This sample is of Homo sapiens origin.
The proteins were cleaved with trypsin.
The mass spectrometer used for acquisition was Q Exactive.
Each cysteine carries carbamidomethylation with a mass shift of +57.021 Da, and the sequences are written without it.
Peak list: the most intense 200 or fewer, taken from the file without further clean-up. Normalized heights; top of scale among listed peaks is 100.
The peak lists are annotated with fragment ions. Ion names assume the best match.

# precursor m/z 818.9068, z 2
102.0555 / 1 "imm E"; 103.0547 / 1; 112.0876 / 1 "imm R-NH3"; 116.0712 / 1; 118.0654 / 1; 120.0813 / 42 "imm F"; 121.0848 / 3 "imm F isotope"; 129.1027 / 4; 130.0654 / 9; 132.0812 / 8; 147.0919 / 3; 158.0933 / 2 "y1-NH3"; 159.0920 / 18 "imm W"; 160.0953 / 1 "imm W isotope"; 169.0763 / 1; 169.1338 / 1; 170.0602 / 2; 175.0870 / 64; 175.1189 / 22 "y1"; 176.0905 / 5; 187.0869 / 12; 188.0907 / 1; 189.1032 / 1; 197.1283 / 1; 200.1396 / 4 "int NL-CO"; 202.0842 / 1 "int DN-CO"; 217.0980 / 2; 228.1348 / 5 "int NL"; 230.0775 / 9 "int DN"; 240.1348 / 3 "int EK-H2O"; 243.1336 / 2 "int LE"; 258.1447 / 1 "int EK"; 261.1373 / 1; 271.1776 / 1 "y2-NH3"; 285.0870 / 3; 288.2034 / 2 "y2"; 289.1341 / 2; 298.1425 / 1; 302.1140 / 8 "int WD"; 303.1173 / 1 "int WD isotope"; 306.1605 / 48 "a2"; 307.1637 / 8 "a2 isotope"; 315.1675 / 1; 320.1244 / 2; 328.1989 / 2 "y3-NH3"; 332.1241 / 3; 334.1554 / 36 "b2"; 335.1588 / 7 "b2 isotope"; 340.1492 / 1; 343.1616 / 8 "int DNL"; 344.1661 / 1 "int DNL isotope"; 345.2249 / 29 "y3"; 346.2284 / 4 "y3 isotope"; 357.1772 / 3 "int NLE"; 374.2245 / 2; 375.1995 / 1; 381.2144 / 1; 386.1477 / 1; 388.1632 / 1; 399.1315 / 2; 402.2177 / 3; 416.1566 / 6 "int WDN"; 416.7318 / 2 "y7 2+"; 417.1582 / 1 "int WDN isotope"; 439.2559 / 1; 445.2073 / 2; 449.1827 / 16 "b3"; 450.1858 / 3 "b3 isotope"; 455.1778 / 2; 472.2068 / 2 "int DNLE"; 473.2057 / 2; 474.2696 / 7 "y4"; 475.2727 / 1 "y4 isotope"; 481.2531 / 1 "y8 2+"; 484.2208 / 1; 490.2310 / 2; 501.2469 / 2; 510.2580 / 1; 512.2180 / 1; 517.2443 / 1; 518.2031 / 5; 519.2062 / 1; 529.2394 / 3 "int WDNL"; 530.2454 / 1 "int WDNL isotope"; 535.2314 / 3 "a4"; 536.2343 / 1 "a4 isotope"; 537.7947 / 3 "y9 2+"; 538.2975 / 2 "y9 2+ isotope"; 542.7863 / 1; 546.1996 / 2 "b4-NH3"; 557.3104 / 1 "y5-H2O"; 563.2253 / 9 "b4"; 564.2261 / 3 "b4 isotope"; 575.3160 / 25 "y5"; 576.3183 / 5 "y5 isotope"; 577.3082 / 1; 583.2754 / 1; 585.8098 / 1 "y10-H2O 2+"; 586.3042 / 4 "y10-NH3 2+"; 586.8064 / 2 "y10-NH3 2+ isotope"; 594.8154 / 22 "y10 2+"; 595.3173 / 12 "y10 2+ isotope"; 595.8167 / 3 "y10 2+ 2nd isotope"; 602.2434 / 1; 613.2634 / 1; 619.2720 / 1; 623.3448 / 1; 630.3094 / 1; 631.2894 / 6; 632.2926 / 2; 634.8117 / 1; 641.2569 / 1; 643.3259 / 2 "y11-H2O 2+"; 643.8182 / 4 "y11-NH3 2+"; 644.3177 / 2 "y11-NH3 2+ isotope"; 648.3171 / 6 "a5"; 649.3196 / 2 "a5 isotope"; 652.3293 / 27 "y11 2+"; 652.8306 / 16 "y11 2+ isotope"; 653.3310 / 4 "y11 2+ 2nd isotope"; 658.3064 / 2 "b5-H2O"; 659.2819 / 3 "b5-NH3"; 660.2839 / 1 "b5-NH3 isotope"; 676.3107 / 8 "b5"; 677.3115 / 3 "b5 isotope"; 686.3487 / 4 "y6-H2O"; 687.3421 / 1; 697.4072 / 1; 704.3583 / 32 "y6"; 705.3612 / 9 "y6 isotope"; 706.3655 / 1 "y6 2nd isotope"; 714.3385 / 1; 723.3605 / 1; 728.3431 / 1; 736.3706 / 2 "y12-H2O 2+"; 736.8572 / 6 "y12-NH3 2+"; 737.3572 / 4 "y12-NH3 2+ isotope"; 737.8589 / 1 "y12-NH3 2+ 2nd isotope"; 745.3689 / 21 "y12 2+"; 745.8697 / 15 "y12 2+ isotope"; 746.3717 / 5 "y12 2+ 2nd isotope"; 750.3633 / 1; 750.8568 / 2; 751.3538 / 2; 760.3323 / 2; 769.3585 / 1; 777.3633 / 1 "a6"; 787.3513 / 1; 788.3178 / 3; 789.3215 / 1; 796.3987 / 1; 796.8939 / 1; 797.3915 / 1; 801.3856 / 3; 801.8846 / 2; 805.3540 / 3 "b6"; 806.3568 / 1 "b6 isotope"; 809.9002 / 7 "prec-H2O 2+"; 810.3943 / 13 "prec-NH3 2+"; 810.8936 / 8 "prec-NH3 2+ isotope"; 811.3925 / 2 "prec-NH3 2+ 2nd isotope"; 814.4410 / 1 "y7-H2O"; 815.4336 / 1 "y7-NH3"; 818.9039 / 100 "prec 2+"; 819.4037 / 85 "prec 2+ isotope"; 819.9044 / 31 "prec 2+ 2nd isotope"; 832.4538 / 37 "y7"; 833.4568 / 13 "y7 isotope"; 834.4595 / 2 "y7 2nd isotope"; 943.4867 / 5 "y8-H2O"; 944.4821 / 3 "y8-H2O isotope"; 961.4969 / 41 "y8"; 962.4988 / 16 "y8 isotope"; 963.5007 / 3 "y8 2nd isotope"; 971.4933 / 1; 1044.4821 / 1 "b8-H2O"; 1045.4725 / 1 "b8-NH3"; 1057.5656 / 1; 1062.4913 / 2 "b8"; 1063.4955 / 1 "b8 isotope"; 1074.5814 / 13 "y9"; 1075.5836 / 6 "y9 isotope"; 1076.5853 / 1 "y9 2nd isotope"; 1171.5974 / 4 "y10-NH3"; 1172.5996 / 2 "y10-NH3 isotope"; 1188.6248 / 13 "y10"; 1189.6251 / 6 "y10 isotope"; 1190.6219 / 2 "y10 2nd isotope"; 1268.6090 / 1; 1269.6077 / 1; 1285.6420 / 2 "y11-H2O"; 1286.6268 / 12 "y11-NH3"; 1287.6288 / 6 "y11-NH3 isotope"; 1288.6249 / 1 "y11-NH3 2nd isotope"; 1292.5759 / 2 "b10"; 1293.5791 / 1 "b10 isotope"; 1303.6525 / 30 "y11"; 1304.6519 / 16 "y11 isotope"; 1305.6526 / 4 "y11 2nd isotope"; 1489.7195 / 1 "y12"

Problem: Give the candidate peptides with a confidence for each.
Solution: FWDNLEKETEGLR
Probability: 90%
Other contenders: n/a

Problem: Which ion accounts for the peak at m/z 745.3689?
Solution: That peak, m/z 745.3689, is y12 2+: the last 12 residues (WDNLEKETEGLR), charge 2+.

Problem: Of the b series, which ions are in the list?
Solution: b2, b3, b4, b5, b6, b8 and b10.

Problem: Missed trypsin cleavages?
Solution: 1 left uncut: after K7.